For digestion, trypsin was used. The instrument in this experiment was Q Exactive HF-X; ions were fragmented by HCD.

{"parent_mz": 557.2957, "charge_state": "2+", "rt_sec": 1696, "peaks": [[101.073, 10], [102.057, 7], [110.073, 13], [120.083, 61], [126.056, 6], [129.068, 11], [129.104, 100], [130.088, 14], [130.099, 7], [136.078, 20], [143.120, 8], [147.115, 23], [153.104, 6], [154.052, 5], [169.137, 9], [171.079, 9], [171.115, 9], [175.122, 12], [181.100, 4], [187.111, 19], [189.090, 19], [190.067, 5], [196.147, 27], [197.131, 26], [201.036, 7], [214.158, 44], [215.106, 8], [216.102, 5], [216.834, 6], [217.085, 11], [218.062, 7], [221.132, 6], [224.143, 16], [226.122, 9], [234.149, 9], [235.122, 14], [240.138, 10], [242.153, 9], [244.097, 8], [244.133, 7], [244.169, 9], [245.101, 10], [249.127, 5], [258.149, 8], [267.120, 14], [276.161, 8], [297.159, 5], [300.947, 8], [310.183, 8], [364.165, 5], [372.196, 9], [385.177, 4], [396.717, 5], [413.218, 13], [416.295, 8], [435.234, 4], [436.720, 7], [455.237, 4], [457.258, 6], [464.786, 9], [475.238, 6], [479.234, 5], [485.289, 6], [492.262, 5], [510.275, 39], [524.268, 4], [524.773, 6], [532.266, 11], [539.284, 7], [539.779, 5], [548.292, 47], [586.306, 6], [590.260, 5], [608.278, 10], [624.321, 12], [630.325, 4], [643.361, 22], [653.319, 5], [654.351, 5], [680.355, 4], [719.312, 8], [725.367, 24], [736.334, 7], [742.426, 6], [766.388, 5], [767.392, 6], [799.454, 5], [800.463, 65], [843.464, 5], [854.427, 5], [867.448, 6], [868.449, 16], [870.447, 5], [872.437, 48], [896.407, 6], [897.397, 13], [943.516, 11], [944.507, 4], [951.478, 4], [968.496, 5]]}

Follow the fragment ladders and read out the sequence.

The precursor at m/z 557.2957, charge 2+, has a neutral mass of 1112.577 Da.

The y series goes from the C-terminus, and its starting value is water plus a proton (19.018):
y1 147.115: +128.097 = K
y2 276.161: +129.046 = E
y3 413.218: +137.057 = H
y4 510.275: +97.057 = P
y5 624.321: +114.046 = N
y6 725.367: +101.046 = T
y7 872.437: +147.070 = F
Step from the final y ion to the whole peptide (MH+): 241.15 = a gap consistent with L/I + Q

What the steps support is <gap 241.15>FTNPHEK; they leave the rest open.

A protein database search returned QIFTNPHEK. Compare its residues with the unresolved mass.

Gap 241.15 -> QI (241.143)
The peptide's calculated mass is 1112.561 Da.

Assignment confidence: high
Fragment matches:
a1 101.07
imm E 102.06
imm H 110.07
imm F 120.08
y1-18 129.10
y1-17 130.09
y1 147.12
a2 214.16
b2-18 224.14
b2 242.15
y2-18 258.15
y2 276.16
int(PHE) 364.17
b3-17 372.20
y3 413.22
y7^2 436.72
b8-18^2 475.24
y4-18 492.26
y4 510.28
p-18^2 548.29
b5-18 586.31
y5 624.32
y6 725.37
y7-18 854.43
y7 872.44
y8-17 968.50